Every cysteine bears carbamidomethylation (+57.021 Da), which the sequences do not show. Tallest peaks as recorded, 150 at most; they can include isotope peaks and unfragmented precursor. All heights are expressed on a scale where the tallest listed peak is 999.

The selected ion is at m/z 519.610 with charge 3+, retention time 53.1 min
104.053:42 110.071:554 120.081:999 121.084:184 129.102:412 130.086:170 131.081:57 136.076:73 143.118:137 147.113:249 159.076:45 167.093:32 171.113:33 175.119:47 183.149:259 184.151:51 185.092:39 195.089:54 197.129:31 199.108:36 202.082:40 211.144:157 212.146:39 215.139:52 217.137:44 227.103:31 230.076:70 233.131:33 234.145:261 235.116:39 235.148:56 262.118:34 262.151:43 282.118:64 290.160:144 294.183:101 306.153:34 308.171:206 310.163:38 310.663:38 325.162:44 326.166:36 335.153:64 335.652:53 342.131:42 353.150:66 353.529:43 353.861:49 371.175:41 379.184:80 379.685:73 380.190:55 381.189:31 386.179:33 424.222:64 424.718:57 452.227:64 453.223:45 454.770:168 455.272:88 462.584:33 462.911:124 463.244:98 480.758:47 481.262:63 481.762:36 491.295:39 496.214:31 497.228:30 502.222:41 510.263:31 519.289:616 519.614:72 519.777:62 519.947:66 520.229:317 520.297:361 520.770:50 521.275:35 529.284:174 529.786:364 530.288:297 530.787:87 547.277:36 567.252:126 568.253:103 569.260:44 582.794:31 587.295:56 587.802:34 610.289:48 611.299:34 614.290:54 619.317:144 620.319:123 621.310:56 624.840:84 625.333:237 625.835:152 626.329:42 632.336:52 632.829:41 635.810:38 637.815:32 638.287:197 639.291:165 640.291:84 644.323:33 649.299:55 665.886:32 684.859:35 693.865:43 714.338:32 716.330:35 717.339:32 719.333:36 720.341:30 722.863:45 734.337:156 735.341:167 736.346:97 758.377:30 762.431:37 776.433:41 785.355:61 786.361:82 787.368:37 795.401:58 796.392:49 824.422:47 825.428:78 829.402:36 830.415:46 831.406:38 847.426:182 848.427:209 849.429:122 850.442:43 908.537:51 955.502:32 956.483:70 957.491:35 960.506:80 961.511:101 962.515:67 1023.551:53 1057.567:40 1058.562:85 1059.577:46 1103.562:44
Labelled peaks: 110.07 -> immonium H, 120.08 -> immonium F, 121.08 -> immonium F M+1, 129.10 -> y1-H2O, 130.09 -> y1-NH3, 136.08 -> immonium Y, 143.12 -> a2, 147.11 -> y1, 171.11 -> b2, 197.13 -> y3^2, 290.16 -> b3-H2O, 294.18 -> y2, 308.17 -> b3, 342.13 -> internal PEN[Deamidated], 454.77 -> y7^2, 455.27 -> y7^2 M+1, 462.91 -> y11^3, 463.24 -> y11^3 M+1, 519.61 -> prec^3, 519.95 -> prec^3 M+1, 582.79 -> b10^2, 625.33 -> y10^2, 625.84 -> y10^2 M+1, 632.34 -> b11^2, 649.30 -> b6, 684.86 -> y11-H2O^2, 693.87 -> y11^2, 908.54 -> y7, 1023.55 -> y8
Leading candidate: GIHPEN[Deamidated]YRPVVFK - 0.98
Mods: deamidation on N6
Elemental formula: C73H109N19O19
Monoisotopic mass: 1555.8147 Da
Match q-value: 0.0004

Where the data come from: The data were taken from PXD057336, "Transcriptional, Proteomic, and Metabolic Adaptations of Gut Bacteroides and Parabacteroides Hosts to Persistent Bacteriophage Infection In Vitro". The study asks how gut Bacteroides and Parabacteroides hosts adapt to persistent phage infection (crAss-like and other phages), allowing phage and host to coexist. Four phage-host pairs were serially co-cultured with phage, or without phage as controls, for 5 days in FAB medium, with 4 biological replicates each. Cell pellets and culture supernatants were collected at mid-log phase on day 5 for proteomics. Protease: trypsin. The instrument was Orbitrap Exploris 480, and the fragmentation method was HCD.